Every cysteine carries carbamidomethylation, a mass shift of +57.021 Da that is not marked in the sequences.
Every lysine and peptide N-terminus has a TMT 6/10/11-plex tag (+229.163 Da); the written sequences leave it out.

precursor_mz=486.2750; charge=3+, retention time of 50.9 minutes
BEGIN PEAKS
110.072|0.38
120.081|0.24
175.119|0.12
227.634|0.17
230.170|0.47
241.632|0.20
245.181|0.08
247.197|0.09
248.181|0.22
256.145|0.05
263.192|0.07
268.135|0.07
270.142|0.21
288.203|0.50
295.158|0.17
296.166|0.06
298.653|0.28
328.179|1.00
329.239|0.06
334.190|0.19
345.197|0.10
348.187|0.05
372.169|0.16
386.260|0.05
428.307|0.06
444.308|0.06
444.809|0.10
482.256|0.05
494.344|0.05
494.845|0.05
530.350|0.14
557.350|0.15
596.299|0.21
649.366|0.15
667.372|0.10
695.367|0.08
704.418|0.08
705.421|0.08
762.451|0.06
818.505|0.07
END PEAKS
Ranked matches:
#1 DHGGVIFVDLR, very strong
Modifications: only the fixed ones
Molecular formula: C63[13C]4H106N17[15N]O18
Monoisotopic mass: 1455.8037 Da
Bond coverage: 8 of 10
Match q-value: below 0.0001
Measured neutral mass: 1455.803 Da
Residues whose order the peaks leave open: F7-D9
What each peak is: 110.072 is imm. H, 120.081 is imm. F, 175.119 is y1, 230.170 is cleaved tag, 241.632 is b2++, 270.142 is b3++, 288.203 is y2, 298.653 is b4++, 345.197 is b1, 348.187 is b5++, 482.256 is b2, 596.299 is b4, 649.366 is y5, 667.372 is a5, 695.367 is b5, 762.451 is y6

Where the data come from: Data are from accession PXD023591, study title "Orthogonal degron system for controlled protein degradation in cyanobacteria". Sample species: Synechococcus elongatus PCC 7942 = FACHB-805. Experimental condition: strain: PCC 7942; method: TMT labelling, nanoLC-MS/MS Q Exactive HF-X, HCD DDA; mixed conditions: uninduced, 2 h induced, 4 h induced degron system (3 replicates each). Digest: trypsin.